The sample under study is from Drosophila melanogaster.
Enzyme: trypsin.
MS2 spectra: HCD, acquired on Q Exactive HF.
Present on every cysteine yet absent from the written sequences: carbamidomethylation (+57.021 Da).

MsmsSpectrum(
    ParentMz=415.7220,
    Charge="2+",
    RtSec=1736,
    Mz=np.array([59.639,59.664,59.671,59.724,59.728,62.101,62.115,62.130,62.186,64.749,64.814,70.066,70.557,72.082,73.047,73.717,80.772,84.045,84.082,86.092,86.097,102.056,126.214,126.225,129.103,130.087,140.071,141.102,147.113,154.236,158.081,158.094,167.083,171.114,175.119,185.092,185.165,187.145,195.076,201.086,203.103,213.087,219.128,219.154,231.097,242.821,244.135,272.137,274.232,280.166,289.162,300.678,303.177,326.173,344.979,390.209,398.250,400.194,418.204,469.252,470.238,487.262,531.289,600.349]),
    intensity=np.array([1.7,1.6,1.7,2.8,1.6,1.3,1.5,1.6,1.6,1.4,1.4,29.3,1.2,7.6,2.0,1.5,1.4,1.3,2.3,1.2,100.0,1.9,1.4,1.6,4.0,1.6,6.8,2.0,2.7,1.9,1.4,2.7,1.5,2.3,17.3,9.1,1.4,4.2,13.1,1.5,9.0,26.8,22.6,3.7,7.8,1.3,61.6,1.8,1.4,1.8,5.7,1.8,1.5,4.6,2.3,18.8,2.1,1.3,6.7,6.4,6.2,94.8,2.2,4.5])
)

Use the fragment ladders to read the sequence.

Precursor (2+) at m/z 415.7220: neutral mass 829.429 Da.

y series, read from the C-terminus, beginning at water plus a proton (19.018):
y1 175.119: +156.101 = R
y2 289.162: +114.043 = N
y3 390.209: +101.047 = T
y4 487.262: +97.053 = P
y5 600.349: +113.087 = L/I
Going from the last y ion to the whole peptide (MH+): 230.09 = a gap that could be E + T

What the steps support is {230.09}LPTNR; they leave the rest open. Mass does not tell L from I, so L stands for either.

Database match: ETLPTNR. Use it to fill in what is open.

Gap 230.09 -> ET (230.090)
Its calculated mass is 829.429 Da, and the precursor gives 829.429.

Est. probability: 99%
Annotated peaks: imm P 70.066, imm E-H2O 84.045, imm L/I 86.097, a1+ 102.056, y1-NH3+ 158.094, y1+ 175.119, a2+ 203.103, b2-H2O+ 213.087, b2+ 231.097, y4++ 244.135, y2-NH3+ 272.137, y2+ 289.162, y5++ 300.678, b3-H2O+ 326.173, y3+ 390.209, y4-H2O+ 469.252, y4-NH3+ 470.238, y4+ 487.262, y5+ 600.349